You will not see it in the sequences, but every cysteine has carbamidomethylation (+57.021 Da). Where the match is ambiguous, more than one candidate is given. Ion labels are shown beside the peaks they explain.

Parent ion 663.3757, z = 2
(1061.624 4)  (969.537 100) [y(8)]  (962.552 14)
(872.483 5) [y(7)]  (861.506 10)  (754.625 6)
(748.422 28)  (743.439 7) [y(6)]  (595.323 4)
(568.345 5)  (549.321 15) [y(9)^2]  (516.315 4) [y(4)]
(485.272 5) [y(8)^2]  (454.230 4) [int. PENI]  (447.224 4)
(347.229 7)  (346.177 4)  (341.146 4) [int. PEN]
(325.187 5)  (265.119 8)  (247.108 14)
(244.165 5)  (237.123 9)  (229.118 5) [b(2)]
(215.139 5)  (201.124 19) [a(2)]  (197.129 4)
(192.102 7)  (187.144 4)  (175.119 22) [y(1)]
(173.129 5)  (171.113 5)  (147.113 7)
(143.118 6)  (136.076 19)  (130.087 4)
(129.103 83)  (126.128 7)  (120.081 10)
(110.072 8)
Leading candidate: DLKPENILLDR
Conf.: 0.98
Chemical formula: C58H100N16O19
Calculated monoisotopic mass: 1324.7351 Da
Precursor error: +1.3 ppm
Intensity explained: 39%
Backbone bonds with an ion: 6 of 10
Measured neutral mass: 1324.737 Da
Stretches of unproven order: D1-L2, N6-I7, L8-D10
Probably mixed in: YTVTLGGTSVTVK/2 at m/z 663.37, with y(1) 147.11, b(2) 265.12, y(3) 347.23, y(8) 748.42, y(9) 861.51, y(10) 962.55, y(11) 1061.62

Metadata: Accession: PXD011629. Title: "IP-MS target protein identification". The sample: material: SDS-PAGE gel band of immunoprecipitate; treatment: immunoprecipitation with monoclonal antibody; extract: antibody pull-down, in-gel digest. For digestion, trypsin was used. MS/MS fragmentation: HCD.